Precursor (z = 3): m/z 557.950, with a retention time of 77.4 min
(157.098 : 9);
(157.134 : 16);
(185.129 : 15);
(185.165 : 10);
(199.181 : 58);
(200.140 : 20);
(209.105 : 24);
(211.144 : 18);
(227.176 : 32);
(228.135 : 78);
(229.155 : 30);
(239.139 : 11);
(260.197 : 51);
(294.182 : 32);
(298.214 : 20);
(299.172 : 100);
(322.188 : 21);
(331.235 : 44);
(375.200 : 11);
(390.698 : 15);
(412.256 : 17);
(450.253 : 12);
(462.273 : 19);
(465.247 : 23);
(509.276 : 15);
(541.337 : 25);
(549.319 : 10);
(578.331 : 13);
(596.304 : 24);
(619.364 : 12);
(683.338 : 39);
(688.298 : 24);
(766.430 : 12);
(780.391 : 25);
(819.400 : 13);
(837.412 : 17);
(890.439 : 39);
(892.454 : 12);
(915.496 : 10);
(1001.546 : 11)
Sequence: [Acetyl]-TLAHLQEGPSSGSAFK
ID confidence: probable
Close rivals: none found
PTMs: acetylation on the N-terminus
Elemental formula: C73H114N20O25
Monoisotopic mass: 1670.8264 Da
Intensity explained: 29%
Backbone bonds with an ion: 8 of 15
Measured neutral mass: 1670.828 Da
Peak labels: a2 at 229.16 | b2-H2O at 239.14 | y2 at 294.18 | internal LAH at 322.19 | y8²⁺ at 390.70 | b4 at 465.25 | y5 at 509.28 | b5 at 578.33 | y6 at 596.30 | y7 at 683.34 | y8 at 780.39 | y9-H2O at 819.40 | y9 at 837.41 | b8 at 892.45

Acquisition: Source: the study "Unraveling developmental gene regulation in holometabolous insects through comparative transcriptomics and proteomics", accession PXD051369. The sample under study is from Bombyx mori. Sample details: material: whole animal; time: egg, freshly laid (white); stage: egg. Enzyme: trypsin. Fragmentation: HCD; instrument: Orbitrap Exploris 480.